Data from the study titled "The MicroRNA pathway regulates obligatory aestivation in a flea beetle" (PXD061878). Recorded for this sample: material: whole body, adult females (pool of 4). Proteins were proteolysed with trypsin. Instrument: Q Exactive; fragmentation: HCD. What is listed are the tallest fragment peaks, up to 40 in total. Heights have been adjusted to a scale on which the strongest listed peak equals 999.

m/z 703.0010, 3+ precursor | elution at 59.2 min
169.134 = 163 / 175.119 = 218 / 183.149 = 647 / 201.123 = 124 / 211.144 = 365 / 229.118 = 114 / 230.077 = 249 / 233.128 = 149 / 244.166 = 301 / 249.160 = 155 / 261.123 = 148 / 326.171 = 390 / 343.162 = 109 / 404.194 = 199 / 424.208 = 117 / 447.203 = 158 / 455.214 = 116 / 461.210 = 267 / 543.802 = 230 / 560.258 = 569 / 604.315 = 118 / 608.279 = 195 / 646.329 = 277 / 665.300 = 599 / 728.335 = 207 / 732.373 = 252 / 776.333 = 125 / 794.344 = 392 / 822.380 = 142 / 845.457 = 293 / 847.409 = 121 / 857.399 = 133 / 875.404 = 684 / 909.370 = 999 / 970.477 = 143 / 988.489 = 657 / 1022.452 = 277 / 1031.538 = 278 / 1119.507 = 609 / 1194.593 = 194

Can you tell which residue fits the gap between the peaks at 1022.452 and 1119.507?
Taking the difference yields 97.055, in agreement with proline (P), residue mass 97.053.

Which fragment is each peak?
909.370 [y(8)], 875.404 [b(8)], 988.489 [b(9)], 183.149 [internal-IP-CO], 1119.507 [y(10)], 665.300 [y(6)], 560.258 [y(10) 2+], 794.344 [y(7)], 326.171 [internal-PID], 211.144 [internal-IP], 1022.452 [y(9)], 461.210 [y(4)], 230.077 [internal-ND], 175.119 [y(1)], 728.335 [b(7)], 608.279 [y(5)], 970.477 [b(9)-H2O], 857.399 [b(8)-H2O], 776.333 [y(7)-H2O], 201.123 [a(2)], 847.409 [a(8)], 455.214 [internal-PIDE], 229.118 [b(2)], 343.162 [b(4)]

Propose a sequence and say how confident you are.
VEGGHTFFIPIDEGFGNDR, 0.99

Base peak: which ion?
That peak, m/z 909.370, is y(8): the last 8 residues (DEGFGNDR), charge 1+.

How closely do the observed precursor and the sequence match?
Theory gives m/z 703.0008; the error is then +0.2 ppm.

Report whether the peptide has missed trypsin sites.
None.

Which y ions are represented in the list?
y1, y4, y5, y6, y7, y8, y9 and y10.